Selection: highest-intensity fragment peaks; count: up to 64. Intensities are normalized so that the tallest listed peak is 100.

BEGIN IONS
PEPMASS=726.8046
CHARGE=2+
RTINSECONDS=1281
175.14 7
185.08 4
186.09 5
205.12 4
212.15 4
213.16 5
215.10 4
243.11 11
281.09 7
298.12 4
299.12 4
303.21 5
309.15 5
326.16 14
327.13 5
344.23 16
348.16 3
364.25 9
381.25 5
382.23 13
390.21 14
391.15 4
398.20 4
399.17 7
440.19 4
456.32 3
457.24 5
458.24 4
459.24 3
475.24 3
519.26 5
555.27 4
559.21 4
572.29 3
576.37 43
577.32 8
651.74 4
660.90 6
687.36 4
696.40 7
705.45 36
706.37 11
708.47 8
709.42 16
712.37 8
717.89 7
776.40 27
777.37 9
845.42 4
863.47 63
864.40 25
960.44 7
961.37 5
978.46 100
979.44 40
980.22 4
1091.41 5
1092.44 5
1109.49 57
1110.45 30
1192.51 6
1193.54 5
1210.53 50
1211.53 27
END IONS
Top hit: GGQTMDSAEGESQR (prob. 99%)
Mods: none; Chemical formula: C54H89N19O26S; Monoisotopic mass: 1451.5947 Da; Precursor mass error: -0.0 ppm; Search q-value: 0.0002; Precursor neutral mass: 1451.595 Da; Order not shown by the fragments: G1-Q3
Annotated peaks: 175.14 -> y1 | 215.10 -> a3 | 243.11 -> b3 | 303.21 -> y2 | 326.16 -> b4-H2O | 344.23 -> b4 | 390.21 -> y3 | 391.15 -> y3 isotope | 457.24 -> b5-H2O | 475.24 -> b5 | 519.26 -> y4 | 555.27 -> y10²⁺ | 559.21 -> y5-NH3 | 572.29 -> b6-H2O | 576.37 -> y5 | 577.32 -> y5 isotope | 687.36 -> y6-H2O | 705.45 -> y6 | 706.37 -> y6 isotope | 717.89 -> parent-H2O²⁺ | 776.40 -> y7 | 777.37 -> y7 isotope | 845.42 -> y8-H2O | 863.47 -> y8 | 864.40 -> y8 isotope | 960.44 -> y9-H2O | 978.46 -> y9 | 979.44 -> y9 isotope | 1091.41 -> y10-H2O | 1109.49 -> y10 | 1110.45 -> y10 isotope | 1192.51 -> y11-H2O | 1210.53 -> y11 | 1211.53 -> y11 isotope

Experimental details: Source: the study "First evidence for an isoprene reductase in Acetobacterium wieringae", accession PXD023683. Proteolysis: trypsin. Spectra were acquired by HCD fragmentation; the instrument was Orbitrap Fusion Lumos. MS2 resolution: low (0.5 m/z tolerance).